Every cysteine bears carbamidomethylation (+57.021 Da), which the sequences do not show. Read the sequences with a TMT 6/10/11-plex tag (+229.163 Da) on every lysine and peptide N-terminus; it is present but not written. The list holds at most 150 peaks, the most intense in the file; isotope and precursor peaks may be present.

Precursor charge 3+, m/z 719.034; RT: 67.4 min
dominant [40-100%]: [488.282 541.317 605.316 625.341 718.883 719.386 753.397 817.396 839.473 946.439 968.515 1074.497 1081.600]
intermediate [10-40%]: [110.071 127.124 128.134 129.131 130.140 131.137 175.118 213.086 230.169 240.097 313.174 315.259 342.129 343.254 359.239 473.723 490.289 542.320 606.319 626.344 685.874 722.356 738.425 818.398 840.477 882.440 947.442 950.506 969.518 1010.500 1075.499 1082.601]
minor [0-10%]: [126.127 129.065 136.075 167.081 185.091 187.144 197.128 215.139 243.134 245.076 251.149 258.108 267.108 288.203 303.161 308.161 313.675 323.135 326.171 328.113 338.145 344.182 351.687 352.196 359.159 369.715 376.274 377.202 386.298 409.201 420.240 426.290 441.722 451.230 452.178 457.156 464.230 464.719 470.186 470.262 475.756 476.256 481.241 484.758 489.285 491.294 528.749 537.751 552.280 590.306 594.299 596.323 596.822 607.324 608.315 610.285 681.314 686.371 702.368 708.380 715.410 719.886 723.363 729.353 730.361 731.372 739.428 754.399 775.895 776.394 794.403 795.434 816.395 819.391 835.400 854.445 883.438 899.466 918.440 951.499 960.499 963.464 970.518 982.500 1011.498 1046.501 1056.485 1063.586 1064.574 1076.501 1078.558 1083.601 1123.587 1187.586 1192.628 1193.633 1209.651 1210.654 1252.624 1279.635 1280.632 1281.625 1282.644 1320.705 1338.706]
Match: IM(ox)DPDEQLETLHEALR (prob. 99%)
PTMs: oxidation on M2
Calculated monoisotopic mass: 2154.0830 Da
Share of listed intensity explained: 81%
Bonds covered: 15 of 15
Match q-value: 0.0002
From protein: N-chimaerin (Chn1, Q91V57)
Protein positions: 369-384
Protein's organism: Mus musculus
Interpreted peaks:
110.071  immonium H
126.127  reporter ion
127.124  reporter ion
128.134  reporter ion
129.131  reporter ion
130.140  reporter ion
131.137  reporter ion
175.118  y1
185.091  int(DP-CO)
187.144  int(TL-CO)
197.128  int(TL-H2O)
213.086  int(DP)
215.139  int(TL)
230.169  tag ion
240.097  int(EQ-H2O)
243.134  int(LE)
245.076  int(DE)
251.149  int(LH)
258.108  int(EQ)
267.108  int(HE)
288.203  y2
313.174  y5 2+
313.675  y5 2+ iso1
315.259  a1
326.171  int(LET-H2O)
328.113  int(DPD)
338.145  int(HEA)
342.129  int(PDE)
343.254  b1
344.182  int(LET)
352.196  int(TLH)
359.239  y3
369.715  y6 2+
420.240  y7 2+
426.290  b2-CH4SO
451.230  int(LHEA)
457.156  int(DPDE)
470.186  int(PDEQ)
475.756  y8-H2O 2+
476.256  y8-H2O 2+ iso1
481.241  int(ETLH)
484.758  y8 2+
488.282  y4
489.285  y4 iso1
490.289  b2
491.294  b2 iso1
541.317  b3-CH4SO
542.320  b3-CH4SO iso1
596.323  y10-H2O 2+
596.822  y10-NH3 2+
605.316  b3
606.319  b3 iso1
608.315  y5-NH3
625.341  y5
626.344  y5 iso1
702.368  b4
738.425  y6
739.428  y6 iso1
753.397  b5-CH4SO
754.399  b5-CH4SO iso1
775.895  y13 2+
776.394  y13 2+ iso1
817.396  b5
818.398  b5 iso1
839.473  y7
840.477  y7 iso1
882.440  b6-CH4SO
883.438  b6-CH4SO iso1
918.440  a6
946.439  b6
947.442  b6 iso1
950.506  y8-H2O
968.515  y8
969.518  y8 iso1
970.518  y8 iso2
1010.500  b7-CH4SO
1011.498  b7-CH4SO iso1
1046.501  a7
1056.485  b7-H2O
1063.586  y9-H2O
1064.574  y9-NH3
1074.497  b7
1075.499  b7 iso1
1076.501  b7 iso2
1081.600  y9
1082.601  y9 iso1
1083.601  y9 iso2
1123.587  b8-CH4SO
1187.586  b8
1192.628  y10-NH3
1193.633  y10-NH3 iso1
1209.651  y10
1210.654  y10 iso1
1252.624  b9-CH4SO
1338.706  y11
Probable co-eluting peptide: EFTDLLAQDR [z=2] - b3 607.324, y6 715.410, b4 722.356, y9 1078.558

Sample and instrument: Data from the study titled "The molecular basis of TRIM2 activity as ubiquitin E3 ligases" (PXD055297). The study's record names Homo sapiens and Mus musculus. Conditions of this sample: method: TMT isobaric labelling, high pH reversed-phase fractionation, nanoLC-MS/MS DDA; fraction: fraction 10. The proteins had been digested by trypsin. Ions fragmented via HCD.